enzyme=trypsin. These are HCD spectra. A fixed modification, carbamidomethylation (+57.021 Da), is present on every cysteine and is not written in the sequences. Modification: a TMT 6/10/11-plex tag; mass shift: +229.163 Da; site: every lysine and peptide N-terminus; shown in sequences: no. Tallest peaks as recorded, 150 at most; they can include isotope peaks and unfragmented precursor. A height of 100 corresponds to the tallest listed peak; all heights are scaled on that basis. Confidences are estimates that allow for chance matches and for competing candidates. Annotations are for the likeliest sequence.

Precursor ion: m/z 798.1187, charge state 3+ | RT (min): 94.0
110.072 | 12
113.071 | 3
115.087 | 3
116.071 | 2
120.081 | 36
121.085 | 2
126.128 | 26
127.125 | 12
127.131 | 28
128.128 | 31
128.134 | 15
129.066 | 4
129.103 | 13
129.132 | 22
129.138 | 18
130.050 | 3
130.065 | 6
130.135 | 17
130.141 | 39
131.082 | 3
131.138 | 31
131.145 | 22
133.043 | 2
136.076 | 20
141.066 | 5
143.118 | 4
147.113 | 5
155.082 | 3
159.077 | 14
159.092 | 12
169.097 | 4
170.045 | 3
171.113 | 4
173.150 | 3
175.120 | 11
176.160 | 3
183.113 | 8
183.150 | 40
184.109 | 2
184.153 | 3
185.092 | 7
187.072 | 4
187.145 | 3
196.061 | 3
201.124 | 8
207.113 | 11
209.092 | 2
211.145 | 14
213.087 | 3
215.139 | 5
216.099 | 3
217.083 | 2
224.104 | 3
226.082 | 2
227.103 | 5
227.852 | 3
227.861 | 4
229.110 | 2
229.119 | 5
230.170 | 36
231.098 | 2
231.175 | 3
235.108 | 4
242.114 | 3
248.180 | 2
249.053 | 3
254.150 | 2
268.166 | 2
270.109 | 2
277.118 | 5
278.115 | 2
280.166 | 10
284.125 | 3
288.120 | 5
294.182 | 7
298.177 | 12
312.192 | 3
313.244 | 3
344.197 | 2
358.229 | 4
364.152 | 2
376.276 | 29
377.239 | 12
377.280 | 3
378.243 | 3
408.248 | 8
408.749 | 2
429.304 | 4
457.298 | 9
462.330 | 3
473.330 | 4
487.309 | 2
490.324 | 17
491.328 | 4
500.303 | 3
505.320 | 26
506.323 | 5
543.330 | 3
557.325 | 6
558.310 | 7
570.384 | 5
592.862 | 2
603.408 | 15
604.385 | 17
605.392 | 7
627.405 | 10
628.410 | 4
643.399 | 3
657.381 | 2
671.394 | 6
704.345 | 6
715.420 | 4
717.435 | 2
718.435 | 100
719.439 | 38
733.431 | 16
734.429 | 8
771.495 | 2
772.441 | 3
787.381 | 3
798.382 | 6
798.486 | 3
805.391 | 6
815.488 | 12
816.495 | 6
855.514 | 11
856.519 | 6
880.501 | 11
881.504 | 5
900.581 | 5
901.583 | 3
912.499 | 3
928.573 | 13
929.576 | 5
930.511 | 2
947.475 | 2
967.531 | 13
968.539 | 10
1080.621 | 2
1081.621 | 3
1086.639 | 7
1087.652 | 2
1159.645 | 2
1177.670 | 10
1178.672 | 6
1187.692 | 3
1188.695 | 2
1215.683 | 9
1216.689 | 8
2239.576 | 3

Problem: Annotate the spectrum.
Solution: b_4 = 718.435 | int(PI-CO) = 183.150 | reporter ion = 130.141 | b_4 isotope = 719.439 | F immonium = 120.081 | intact tag = 230.170 | reporter ion = 131.138 | reporter ion = 128.128 | y_1 = 376.276 | reporter ion = 127.131 | y_2 = 505.320 | reporter ion = 126.128 | reporter ion = 131.145 | reporter ion = 129.132 | reporter ion = 129.138 | reporter ion = 130.135 | b_2 = 490.324 | y_3 = 604.385 | y_4 = 733.431 | b_3 = 603.408 | reporter ion = 128.134 | int(PI) = 211.145 | int(TG) = 159.077 | b_6 = 928.573 | y_6 = 967.531 | b_1 = 377.239 | b_5 = 815.488 | int(PLS) = 298.177 | reporter ion = 127.125 | int(SF-CO) = 207.113 | y_5 = 880.501 | int(PLS-H2O) = 280.166 | y_6 isotope = 968.539 | y_8 = 1177.670 | b_9 = 1215.683 | y_4 isotope = 734.429 | b_9 isotope = 1216.689 | int(LS-H2O) = 183.113 | int(LS) = 201.124 | y_3-NH3++ = 294.182 | y_3 isotope = 605.392 | int(DP-CO) = 185.092 | b_8 = 1086.639 | y_8 isotope = 1178.672 | b_5 isotope = 816.495 | b_6 isotope = 929.576 | y_2 isotope = 506.323 | int(TGE) = 288.120 | y_5 isotope = 881.504 | int(LD) = 229.119 | int(TG-H2O) = 141.066 | a_6 = 900.581 | int(EP) = 227.103 | int(IT) = 215.139 | int(FE) = 277.118 | y_4-H2O = 715.420 | int(GE) = 187.072 | int(SF) = 235.108 | b_2 isotope = 491.328 | int(IT-CO) = 187.145 | a_9 = 1187.692 | int(PI-CO) isotope = 184.153 | intact tag isotope = 231.175 | int(PIT) = 312.192 | a_2 = 462.330 | int(DP) = 213.087 | y_1 isotope = 377.280 | b_1 isotope = 378.243 | int(TG-CO) = 131.082 | int(GEP) = 284.125 | a_6 isotope = 901.583 | b_8 isotope = 1087.652 | y_2-H2O = 487.309 | int(TGE-H2O) = 270.109 | a_9 isotope = 1188.695 | F immonium isotope = 121.085 | int(EP-H2O) = 209.092 | int(SFE) = 364.152 | y_7 = 1080.621

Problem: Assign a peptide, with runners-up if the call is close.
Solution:
1) FLLDPITGEPLSFEVEK | confident, 99%

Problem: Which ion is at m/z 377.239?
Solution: Ion b_1 is the peak at m/z 377.239: the first residue (F), charge 1+.

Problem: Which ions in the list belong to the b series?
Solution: b1, b2, b3, b4, b5, b6, b8 and b9.